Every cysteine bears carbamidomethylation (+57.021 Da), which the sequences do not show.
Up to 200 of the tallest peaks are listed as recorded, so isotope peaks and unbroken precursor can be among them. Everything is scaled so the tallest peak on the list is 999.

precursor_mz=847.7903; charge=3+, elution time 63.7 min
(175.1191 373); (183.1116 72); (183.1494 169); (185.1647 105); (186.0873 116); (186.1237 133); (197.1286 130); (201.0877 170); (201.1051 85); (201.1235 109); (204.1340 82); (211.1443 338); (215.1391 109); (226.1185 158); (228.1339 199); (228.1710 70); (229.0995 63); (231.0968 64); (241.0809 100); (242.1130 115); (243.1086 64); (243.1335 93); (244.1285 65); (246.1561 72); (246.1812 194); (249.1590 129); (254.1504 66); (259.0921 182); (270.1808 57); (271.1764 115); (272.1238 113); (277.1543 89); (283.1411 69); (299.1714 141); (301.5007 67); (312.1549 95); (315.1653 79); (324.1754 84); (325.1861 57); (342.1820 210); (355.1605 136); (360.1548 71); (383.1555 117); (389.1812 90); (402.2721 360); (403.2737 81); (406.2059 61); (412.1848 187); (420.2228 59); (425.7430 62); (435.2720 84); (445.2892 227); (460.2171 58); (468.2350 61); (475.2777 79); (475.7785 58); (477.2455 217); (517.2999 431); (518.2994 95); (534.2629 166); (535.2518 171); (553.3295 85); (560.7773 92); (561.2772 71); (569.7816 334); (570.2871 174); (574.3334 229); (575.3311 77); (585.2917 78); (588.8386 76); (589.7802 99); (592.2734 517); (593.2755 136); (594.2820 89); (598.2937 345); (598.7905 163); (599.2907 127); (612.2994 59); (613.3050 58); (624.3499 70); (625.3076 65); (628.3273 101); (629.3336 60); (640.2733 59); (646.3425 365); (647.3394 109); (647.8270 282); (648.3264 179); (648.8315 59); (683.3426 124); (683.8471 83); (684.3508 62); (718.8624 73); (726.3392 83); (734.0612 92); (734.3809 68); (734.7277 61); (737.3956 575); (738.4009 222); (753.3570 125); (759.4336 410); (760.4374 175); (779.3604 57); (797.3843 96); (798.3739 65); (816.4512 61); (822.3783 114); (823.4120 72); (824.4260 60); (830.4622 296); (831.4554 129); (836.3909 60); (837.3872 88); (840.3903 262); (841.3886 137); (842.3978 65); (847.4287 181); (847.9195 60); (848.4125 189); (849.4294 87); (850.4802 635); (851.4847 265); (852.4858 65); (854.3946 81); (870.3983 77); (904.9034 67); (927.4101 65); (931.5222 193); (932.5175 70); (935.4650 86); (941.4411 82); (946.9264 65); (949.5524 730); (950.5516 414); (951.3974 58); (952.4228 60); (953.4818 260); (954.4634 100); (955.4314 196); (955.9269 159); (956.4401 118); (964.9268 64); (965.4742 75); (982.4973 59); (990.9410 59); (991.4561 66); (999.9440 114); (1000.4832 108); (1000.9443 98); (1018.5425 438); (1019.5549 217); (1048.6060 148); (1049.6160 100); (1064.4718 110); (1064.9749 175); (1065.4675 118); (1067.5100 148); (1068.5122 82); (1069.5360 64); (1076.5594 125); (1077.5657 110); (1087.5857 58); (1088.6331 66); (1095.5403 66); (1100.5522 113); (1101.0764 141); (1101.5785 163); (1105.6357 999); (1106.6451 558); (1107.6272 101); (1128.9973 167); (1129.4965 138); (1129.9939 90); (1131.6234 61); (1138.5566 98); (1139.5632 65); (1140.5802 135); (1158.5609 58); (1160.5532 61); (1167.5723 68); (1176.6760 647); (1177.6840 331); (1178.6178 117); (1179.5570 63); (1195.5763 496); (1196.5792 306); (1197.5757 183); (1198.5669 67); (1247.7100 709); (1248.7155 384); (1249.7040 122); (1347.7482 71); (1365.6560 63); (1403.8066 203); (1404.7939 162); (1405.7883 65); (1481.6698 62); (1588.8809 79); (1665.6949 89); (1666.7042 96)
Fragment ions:
m/z 175.1191: y1 +R
m/z 445.2892: y4 +AAK
m/z 574.3334: y5 +E
m/z 737.3956: y6 +Y
m/z 850.4802: y7 +L
m/z 425.7430: y7^2+
m/z 949.5524: y8 +V
m/z 475.2777: y8^2+
m/z 1048.6060: y9 +V
m/z 1105.6357: y10 +G
m/z 553.3295: y10^2+
m/z 1176.6760: y11 +A
m/z 588.8386: y11^2+
m/z 1247.7100: y12 +A
m/z 1403.8066: y14 +GV
m/z 1588.8809: y16 +NA
m/z 734.0612: y23^3+
m/z 211.1443: b2 +IP
m/z 342.1820: b3 +M
m/z 753.3570: b8
m/z 840.3903: b9 +S
m/z 953.4818: b10 +L
m/z 1067.5100: b11 +N
m/z 1138.5566: b12 +A
m/z 1195.5763: b13 +G
m/z 324.1754: b3-H2O
m/z 822.3783: b9-H2O
m/z 935.4650: b10-H2O
m/z 183.1494: a2
m/z 183.1116: internal-SL-H2O
m/z 186.0873: internal-NA
m/z 201.0877: internal-AE
m/z 201.1051: internal-PM-CO
m/z 201.1235: internal-SL
m/z 228.1339: internal-LN
m/z 229.0995: internal-PM
m/z 243.1086: internal-NAG
m/z 249.1590: internal-LY-CO
m/z 271.1764: internal-AAK
m/z 272.1238: internal-EAA
m/z 277.1543: internal-LY
m/z 283.1411: internal-PGGA
m/z 299.1714: internal-LNA
m/z 315.1653: internal-SLN
m/z 412.1848: internal-PGGAE
m/z 475.7785: y8^2+ isotope
m/z 738.4009: y6 isotope
m/z 841.3886: b9 isotope
m/z 842.3978: b9 2nd isotope
m/z 851.4847: y7 isotope
m/z 852.4858: y7 2nd isotope
m/z 950.5516: y8 isotope
m/z 1049.6160: y9 isotope
m/z 1068.5122: b11 isotope
m/z 1106.6451: y10 isotope
m/z 1139.5632: b12 isotope
m/z 1177.6840: y11 isotope
m/z 1196.5792: b13 isotope
m/z 1197.5757: b13 2nd isotope
m/z 1248.7155: y12 isotope
Leading candidate: IPMPGGAESLNAGVAAGVVLYEAAKR, probability 0.80; or PIMPGGAESLNAGVAAGVVLYEAAKR, probability 0.15
The order of two neighbouring residues is in doubt.
Neutral mass: 2540.349 Da

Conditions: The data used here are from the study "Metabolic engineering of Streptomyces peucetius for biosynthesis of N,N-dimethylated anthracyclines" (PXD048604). Sample from Streptomyces peucetius subsp. caesius. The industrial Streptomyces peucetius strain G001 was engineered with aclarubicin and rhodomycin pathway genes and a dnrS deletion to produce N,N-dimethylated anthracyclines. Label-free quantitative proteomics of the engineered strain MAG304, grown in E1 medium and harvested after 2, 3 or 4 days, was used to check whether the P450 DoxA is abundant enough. Enzyme used for proteolysis: trypsin. Acquired on Q Exactive HF with HCD.